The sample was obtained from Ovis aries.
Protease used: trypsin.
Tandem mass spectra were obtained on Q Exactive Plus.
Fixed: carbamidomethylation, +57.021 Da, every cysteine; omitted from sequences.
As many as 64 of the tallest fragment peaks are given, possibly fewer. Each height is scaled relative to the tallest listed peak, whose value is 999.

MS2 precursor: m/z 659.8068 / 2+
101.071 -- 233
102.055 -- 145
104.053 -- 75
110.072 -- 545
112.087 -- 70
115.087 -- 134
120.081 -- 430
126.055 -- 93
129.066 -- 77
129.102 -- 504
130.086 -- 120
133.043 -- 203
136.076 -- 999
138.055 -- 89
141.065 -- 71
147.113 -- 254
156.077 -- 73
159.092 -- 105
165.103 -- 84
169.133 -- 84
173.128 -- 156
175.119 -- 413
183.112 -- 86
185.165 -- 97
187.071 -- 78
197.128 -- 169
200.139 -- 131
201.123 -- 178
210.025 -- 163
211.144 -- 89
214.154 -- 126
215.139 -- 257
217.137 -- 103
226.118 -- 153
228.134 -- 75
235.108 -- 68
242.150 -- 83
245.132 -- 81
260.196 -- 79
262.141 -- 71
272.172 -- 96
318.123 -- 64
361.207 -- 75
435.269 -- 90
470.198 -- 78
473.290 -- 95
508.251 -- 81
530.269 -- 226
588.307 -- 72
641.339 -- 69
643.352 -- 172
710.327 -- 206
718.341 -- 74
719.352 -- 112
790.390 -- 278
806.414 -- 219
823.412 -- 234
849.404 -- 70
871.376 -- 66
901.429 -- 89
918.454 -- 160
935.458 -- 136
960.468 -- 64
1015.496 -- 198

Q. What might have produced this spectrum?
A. {"YGYEYLGNSPR": "99%"}

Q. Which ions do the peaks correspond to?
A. 102.055 = imm(E); 112.087 = imm(R-NH3); 136.076 = imm(Y); 175.119 = y1; 272.172 = y2; 530.269 = y5; 643.352 = y6; 806.414 = y7; 935.458 = y8

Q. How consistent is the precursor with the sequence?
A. Error in ppm: +0.1 (calculated m/z 659.8068).

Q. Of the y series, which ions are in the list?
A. y1, y2, y5, y6, y7 and y8.

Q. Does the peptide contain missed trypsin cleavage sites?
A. It has none.